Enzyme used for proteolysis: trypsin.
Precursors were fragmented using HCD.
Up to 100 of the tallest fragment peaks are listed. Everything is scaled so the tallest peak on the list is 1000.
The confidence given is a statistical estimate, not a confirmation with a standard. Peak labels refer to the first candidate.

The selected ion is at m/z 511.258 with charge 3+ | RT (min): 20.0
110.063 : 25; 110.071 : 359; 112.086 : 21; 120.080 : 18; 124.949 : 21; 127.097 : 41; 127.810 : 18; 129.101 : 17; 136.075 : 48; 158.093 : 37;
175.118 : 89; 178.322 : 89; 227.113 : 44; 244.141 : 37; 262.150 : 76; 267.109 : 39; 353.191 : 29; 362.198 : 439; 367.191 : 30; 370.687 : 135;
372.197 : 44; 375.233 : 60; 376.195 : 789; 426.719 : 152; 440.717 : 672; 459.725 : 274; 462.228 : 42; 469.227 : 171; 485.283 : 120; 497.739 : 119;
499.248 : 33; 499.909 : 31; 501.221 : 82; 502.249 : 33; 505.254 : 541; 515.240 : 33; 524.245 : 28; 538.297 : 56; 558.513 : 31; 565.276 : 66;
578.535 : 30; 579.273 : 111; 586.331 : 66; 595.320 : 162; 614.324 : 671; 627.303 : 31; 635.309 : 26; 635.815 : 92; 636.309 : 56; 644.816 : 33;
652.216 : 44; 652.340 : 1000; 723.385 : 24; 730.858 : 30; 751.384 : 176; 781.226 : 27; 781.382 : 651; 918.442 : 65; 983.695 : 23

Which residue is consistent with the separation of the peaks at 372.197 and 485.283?
A residue mass of 113.084, that of leucine or isoleucine (L/I), matches the observed gap of 113.086.

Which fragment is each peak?
y6 652.340
b6++ 376.195
b7++ 440.717
b5 614.324
y7 781.382
precursor-H2O+++ 505.254
imm(H) 110.071
y8++ 459.725
b6 751.384
b8++ 469.227
y5 595.320
b4 485.283
b9++ 497.739
b10++ 579.273
b11++ 635.815
y1 175.118
y2 262.150
a5 586.331
y8 918.442
y3 375.233
y11-NH3++ 636.309
y4 538.297
imm(Y) 136.075
b3 372.197
b2-NH3 227.113
internal EH 267.109
b2 244.141
y1-NH3 158.093
y9-H2O++ 515.240
y11++ 644.816
b11-NH3++ 627.303
b6-H2O++ 367.191
y9++ 524.245
y6-NH3 635.309
a6 723.385
imm(R-NH3) 112.086

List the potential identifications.
SRQLEHEGGYISR
Probability: 0.99

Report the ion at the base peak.
That's y6 at m/z 652.340, in other words the last 6 residues (GGYISR), charge 1+.